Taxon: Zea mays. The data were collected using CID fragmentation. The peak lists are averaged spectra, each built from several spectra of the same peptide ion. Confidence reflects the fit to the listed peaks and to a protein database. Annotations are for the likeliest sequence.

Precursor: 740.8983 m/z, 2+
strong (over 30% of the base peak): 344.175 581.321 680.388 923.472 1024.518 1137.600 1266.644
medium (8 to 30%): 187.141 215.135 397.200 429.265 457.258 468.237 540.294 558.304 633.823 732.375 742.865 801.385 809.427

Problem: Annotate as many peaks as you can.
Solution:
mz,ion
397.200,y3
468.237,y4
581.321,y5
680.388,y6
809.427,y7
923.472,y8
1024.518,y9
1137.600,y10
1266.644,y11
633.823,y11++
215.135,b2
344.175,b3
457.258,b4
558.304,b5
801.385,b7
540.294,b5-H2O
187.141,a2
429.265,a4
732.375,precursor-NH3++

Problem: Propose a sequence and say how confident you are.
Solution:
1. TLEITNEVLASYK [firm]

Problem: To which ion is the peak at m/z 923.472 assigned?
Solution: The peak at m/z 923.472 is assigned to y8, which represents the last 8 residues (NEVLASYK), charge 1+.

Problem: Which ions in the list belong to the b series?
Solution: b2, b3, b4, b5 and b7.

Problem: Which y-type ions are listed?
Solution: y3, y4, y5, y6, y7, y8, y9, y10 and y11.